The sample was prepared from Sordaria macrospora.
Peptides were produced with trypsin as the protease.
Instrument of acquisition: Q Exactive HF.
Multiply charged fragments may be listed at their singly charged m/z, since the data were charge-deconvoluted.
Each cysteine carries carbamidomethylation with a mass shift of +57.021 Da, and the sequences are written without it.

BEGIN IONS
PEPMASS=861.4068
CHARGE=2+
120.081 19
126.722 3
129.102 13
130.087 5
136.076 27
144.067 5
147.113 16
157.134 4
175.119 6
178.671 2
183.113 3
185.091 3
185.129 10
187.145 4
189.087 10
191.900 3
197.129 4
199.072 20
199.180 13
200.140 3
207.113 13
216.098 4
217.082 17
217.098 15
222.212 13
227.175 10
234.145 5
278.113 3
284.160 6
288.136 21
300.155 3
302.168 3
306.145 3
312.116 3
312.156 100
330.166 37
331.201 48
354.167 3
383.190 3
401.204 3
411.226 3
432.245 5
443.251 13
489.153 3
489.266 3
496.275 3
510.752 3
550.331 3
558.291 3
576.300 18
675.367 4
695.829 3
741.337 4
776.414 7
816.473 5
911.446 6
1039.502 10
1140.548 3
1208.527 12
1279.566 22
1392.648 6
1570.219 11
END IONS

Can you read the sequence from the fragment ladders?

Neutral mass 1720.799 Da (precursor m/z 861.4068, 2+).

Start at 19.018 (water plus a proton) and follow the y series from the C-terminus:
y1 147.113: +128.095 = K
y2 234.145: +87.032 = S
y3 331.201: +97.056 = P
y4 432.245: +101.044 = T
y5 489.266: +57.021 = G
y6 576.300: +87.034 = S
y7 675.367: +99.067 = V
y8 776.414: +101.047 = T
y? 1208.527: +432.113 = a gap that this step does not resolve
y? 1279.566: +71.039 = A
y? 1392.648: +113.082 = L/I
Beyond the last y ion, up to the whole peptide (MH+): 329.16 = a gap that this step does not resolve

b ions read from the N-terminal end; the starting point is a proton (1.007):
b2 217.082: +216.075 = a gap consistent with D + T, or E + S
b3 330.166: +113.084 = L/I
b4 443.251: +113.085 = L/I

Putting the steps together: <216.075>LLA<432.113>TVSGTPSK. This is not a full sequence. Read L as L or I.

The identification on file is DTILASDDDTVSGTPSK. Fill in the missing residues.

- DT: calculated 216.075, observed 216.075
- SDDD: calculated 432.113, observed 432.113
The peptide's calculated mass is 1720.800 Da.

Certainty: very high
Explained peaks:
129.102 y1-H2O
130.087 y1-NH3
147.113 y1
157.134 internal LA-CO
185.091 internal PS
185.129 internal LA
189.087 a2
199.072 b2-H2O
199.180 internal IL-CO
217.082 b2
227.175 internal IL
234.145 y2
302.168 a3
312.156 b3-H2O
330.166 b3
331.201 y3
432.245 y4
443.251 b4
489.266 y5
496.275 b5-H2O
558.291 y6-H2O
576.300 y6
675.367 y7
776.414 y8
1208.527 y12
1279.566 y13
1392.648 y14